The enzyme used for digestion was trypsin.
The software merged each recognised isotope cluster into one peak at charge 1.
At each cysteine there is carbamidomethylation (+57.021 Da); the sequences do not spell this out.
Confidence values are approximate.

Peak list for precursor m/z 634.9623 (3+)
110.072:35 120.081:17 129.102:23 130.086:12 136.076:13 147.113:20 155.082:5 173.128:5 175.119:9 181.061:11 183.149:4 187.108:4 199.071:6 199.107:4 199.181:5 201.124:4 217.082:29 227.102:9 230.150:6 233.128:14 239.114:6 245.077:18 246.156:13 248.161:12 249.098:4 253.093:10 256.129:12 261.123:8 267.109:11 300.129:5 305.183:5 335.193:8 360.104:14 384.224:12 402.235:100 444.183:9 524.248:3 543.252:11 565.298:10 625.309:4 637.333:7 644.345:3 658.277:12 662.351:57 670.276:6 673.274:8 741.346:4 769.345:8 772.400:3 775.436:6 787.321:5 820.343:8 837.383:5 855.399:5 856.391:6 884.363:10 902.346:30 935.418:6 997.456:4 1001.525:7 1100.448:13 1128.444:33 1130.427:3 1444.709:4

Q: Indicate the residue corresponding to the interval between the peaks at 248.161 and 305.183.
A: The spacing of 57.022 matches glycine (G), whose residue mass is 57.021.

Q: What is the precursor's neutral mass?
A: It is 1901.865 Da, since (m/z − 1.00728) × 3 gives that value.

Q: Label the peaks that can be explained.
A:
  147.11 y1+ +K
  248.16 y2+ +T
  305.18 y3+ +G
  402.24 y4+ +P
  565.30 y5+ +Y
  662.35 y6+ +P
  775.44 y7+ +I
  1001.53 y9+ +PE
  1444.71 y13+
  245.08 b2+ +DE
  360.10 b3+ +D
  787.32 b7+
  902.35 b8+ +D
  1128.44 b10+ +PE
  129.10 y1-H2O+
  130.09 y1-NH3+
  230.15 y2-H2O+
  384.22 y4-H2O+
  644.35 y6-H2O+
  217.08 a2+
  1100.45 a10+
  155.08 internal PG
  199.11 internal PE-CO
  227.10 internal PE
  233.13 internal PY-CO
  256.13 internal PGT
  261.12 internal PY
  444.18 internal GRDD
  136.08 imm. Y

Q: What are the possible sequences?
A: DEDVGRDDPEIPYPGTK 0.99

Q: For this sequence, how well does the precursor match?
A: Calculated m/z: 634.9620; error: +0.4 ppm.

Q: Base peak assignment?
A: The peak at m/z 402.235 belongs to y4+, i.e. the last 4 residues (PGTK), charge 1+.

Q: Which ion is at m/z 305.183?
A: Ion: y3+. m/z: 305.183. Corresponds to the last 3 residues (GTK), charge 1+.

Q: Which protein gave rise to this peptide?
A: Dicer-2-PA (A0A2P1DM58, Spodoptera frugiperda), residues 698 to 714 (other genes whose proteins hold it: 2).